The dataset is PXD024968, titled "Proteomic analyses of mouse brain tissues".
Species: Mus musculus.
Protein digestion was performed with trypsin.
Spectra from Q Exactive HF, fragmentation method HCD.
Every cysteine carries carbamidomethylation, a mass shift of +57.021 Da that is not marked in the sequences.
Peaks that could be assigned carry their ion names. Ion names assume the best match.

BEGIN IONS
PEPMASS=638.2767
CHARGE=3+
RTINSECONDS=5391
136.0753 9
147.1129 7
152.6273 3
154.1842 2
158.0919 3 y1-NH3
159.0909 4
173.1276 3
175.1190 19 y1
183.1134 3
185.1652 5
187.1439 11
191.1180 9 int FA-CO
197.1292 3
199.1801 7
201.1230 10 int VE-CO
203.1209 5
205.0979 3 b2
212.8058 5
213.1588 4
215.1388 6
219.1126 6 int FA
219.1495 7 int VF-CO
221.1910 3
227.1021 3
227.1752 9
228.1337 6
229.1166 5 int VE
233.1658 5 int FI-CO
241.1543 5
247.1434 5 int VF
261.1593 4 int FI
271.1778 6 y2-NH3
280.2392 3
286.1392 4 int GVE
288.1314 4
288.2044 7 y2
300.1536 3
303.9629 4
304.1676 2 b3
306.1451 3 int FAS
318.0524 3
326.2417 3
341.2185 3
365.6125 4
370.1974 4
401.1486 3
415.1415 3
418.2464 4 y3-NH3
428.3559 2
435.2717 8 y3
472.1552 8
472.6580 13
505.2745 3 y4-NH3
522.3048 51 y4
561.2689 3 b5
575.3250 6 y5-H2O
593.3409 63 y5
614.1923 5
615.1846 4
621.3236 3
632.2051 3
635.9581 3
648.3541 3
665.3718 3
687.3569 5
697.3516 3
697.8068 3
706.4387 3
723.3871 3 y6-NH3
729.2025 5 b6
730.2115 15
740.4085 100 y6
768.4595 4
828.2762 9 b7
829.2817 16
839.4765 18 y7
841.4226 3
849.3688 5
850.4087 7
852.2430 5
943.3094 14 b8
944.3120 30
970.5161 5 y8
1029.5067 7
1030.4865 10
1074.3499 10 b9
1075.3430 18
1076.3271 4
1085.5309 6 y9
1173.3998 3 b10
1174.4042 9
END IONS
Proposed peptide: FGVEQDVDMVFASFIR with an iron(III) ion in place of three protons (+52.911 Da) (unlocalised)
Reliability: 0.90
Protein: Pyruvate kinase PKM (Pkm, P52480) | Species: Mus musculus | Neutral mass: 1911.808 Da